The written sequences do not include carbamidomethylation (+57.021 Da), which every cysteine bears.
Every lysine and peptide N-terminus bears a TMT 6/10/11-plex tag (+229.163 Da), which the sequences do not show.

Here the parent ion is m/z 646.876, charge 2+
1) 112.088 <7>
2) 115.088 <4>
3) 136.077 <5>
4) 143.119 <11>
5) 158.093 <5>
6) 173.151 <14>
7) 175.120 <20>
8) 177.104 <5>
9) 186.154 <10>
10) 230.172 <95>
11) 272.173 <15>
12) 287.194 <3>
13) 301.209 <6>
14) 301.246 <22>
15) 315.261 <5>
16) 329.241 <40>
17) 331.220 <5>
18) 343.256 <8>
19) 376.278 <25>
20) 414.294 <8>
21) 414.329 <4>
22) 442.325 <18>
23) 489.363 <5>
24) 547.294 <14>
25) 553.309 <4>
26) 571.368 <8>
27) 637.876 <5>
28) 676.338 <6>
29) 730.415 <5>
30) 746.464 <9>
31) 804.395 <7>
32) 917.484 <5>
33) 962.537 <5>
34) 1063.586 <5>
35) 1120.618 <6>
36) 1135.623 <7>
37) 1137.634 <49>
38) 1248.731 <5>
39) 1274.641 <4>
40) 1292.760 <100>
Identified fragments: 230.172 -> whole tag, 331.220 -> b1, 376.278 -> y1, 489.363 -> y2, 547.294 -> b3, 637.876 -> parent-H2O++, 676.338 -> b4, 746.464 -> y4, 804.395 -> b5, 917.484 -> b6, 962.537 -> y6, 1292.760 -> parent
Peptide matches:
- TTDEQLK (fairly confident)
Molecular formula: C50[13C]8H99N11[15N]2O19; Bond coverage: 5 of 6; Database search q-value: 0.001; Observed mass: 1291.737 Da

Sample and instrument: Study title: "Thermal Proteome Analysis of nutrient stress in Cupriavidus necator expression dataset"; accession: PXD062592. The sample derives from Cupriavidus necator H16. Recorded for this sample: strain: H16; material: cells. Proteolysis was carried out with trypsin. Instrument used: Q Exactive. Note that fragments of known charge are reported as if singly charged.